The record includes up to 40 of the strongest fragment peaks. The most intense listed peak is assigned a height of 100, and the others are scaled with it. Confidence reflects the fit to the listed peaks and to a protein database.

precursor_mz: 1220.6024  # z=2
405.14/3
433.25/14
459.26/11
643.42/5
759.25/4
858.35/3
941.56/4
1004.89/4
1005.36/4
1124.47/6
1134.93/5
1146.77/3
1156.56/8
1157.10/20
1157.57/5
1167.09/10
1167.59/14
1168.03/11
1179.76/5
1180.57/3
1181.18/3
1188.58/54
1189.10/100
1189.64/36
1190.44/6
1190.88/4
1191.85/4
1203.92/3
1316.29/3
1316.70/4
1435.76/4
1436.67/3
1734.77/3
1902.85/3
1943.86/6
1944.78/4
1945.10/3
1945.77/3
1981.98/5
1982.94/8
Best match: [+304.2071]-QPLSSM[+15.9949]C[+57.0215]PTIM[+15.9949]VGQDGQVR, probable
Modified residues: a TMTpro tag on the N-terminus, oxidation on M6, carbamidomethylation on C7 and oxidation on M11 | Molecular formula: C94[13C]7H171N27[15N]2O34S3 | Monoisotopic mass: 2439.1881 Da | Error: +0.9 ppm | Share of listed intensity explained: 17% | Measured neutral mass: 2439.190 Da
Identified fragments:
459.26 y4
759.25 y7
858.35 y8
1005.36 y9
1316.70 y12
433.25 b1
643.42 b3
1124.47 b7
1435.76 b10
1981.98 b15
405.14 a1
1436.67 b10 13C

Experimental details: The sample material stems from Macaca mulatta. The sample: run type: fraction series; material: seminal fluid; mixed conditions: pre-THC, moderate THC, heavy THC and post-discontinuation samples plus pooled reference. Proteolysis was carried out with trypsin. MS used: Orbitrap Fusion. Fragment tolerance: 0.5 m/z.